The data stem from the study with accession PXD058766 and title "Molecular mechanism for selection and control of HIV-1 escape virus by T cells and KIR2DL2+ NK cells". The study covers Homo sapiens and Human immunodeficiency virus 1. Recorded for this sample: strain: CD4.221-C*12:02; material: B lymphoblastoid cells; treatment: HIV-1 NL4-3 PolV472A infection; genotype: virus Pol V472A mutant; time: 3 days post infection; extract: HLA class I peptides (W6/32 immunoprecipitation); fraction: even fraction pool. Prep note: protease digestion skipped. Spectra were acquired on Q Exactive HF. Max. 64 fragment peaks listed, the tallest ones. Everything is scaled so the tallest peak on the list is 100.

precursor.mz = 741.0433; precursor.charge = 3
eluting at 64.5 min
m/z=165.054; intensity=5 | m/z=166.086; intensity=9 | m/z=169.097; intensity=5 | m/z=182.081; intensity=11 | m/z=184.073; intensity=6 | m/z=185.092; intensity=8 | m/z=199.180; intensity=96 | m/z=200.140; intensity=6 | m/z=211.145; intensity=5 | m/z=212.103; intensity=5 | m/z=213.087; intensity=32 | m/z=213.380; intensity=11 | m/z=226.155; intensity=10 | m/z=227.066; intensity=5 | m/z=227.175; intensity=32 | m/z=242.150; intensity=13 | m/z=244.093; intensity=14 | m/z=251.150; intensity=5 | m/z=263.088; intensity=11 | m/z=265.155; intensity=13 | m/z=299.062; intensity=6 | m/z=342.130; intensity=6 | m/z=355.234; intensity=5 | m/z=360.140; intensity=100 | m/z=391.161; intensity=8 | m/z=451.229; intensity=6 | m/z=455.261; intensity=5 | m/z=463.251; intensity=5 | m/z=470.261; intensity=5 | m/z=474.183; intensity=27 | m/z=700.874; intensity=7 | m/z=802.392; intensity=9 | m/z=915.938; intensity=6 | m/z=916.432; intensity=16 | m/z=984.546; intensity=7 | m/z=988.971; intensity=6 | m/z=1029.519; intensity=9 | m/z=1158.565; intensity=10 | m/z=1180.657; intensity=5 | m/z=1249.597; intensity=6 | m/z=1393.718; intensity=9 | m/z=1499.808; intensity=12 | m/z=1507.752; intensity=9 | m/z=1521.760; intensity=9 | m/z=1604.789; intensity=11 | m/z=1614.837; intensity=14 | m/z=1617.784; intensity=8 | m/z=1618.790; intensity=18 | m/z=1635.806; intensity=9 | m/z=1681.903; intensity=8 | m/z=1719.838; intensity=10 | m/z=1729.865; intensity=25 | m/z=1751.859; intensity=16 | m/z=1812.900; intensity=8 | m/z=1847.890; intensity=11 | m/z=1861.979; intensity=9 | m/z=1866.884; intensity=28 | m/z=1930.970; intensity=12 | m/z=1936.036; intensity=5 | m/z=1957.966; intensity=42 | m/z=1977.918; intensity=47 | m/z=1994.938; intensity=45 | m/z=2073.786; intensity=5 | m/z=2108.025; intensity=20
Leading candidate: LLQDFFNGKELNKSINPDE
Probability correct: 0.99
Other possibilities: none
Molecular formula: C99H153N25O33; Intensity explained: 62%; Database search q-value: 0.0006; Observed mass: 2220.108 Da; Order not fixed by the main ion series: F6-K9, K13-I15, D18-E19
Fragment annotation: [(185.092, "internal PD-CO"), (199.180, "a2"), (212.103, "internal NP"), (213.087, "internal PD"), (227.175, "b2"), (242.150, "internal LQ"), (244.093, "internal QD"), (263.088, "y2"), (342.130, "y3-H2O"), (355.234, "b3"), (360.140, "y3"), (391.161, "internal QDF"), (470.261, "b4"), (474.183, "y4"), (802.392, "y7"), (916.432, "y8"), (988.971, "y17-H2O(2+)"), (1029.519, "y9"), (1158.565, "y10"), (1604.789, "y14"), (1751.859, "y15"), (1861.979, "b16"), (1866.884, "y16"), (1977.918, "y17-NH3"), (1994.938, "y17"), (2108.025, "y18")]